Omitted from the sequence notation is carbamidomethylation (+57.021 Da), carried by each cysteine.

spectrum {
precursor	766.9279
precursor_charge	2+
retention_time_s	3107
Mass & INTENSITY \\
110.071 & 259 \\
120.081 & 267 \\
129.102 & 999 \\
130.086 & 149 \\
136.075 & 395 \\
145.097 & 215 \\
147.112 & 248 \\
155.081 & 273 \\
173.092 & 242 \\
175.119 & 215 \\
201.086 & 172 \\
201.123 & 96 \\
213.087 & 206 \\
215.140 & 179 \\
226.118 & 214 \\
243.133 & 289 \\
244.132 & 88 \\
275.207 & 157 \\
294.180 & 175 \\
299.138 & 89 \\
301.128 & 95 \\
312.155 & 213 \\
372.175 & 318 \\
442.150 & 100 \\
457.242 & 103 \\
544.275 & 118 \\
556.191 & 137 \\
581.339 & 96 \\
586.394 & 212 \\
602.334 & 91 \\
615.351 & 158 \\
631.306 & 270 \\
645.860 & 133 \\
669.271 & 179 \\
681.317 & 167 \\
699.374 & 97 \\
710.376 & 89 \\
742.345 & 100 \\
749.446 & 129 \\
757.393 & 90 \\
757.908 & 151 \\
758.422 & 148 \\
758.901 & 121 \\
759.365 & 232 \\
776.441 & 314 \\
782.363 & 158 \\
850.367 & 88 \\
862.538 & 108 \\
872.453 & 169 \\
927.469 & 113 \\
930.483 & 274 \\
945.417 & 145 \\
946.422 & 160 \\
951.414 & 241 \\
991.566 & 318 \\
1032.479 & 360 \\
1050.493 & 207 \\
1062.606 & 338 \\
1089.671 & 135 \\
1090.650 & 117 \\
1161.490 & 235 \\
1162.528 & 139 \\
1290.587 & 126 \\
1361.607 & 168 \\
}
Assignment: LEEVASKFNLQVR
Est. probability: 0.99
Chemical formula: C68H113N19O21
Calculated mass: 1531.8358 Da
Share of listed intensity explained: 21%
Bond coverage: 7 of 12
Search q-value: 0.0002
Neutral mass: 1531.841 Da
Stretches of unproven order: S6-K7, F8-V12
Labelled peaks: 175.12 [y1], 776.44 [y6], 991.57 [y8], 1062.61 [y9], 581.34 [y10^2], 645.86 [y11^2], 710.38 [y12^2], 243.13 [b2], 372.18 [b3], 215.14 [a2], 120.08 [imm. F]
Looks chimeric with: ATAEECLQSSYFK, charge 2, m/z 767.35; its peaks: 147.11 [y1], 173.09 [b2], 294.18 [y2], 457.24 [y3], 544.28 [y4], 631.31 [y5], 759.37 [y6], 872.45 [y7], 1032.48 [y8], 1361.61 [y11]

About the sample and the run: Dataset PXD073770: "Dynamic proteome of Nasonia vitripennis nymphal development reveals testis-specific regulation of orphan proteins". Sample origin: Nasonia vitripennis. enzyme=trypsin. Instrument used: Q Exactive HF.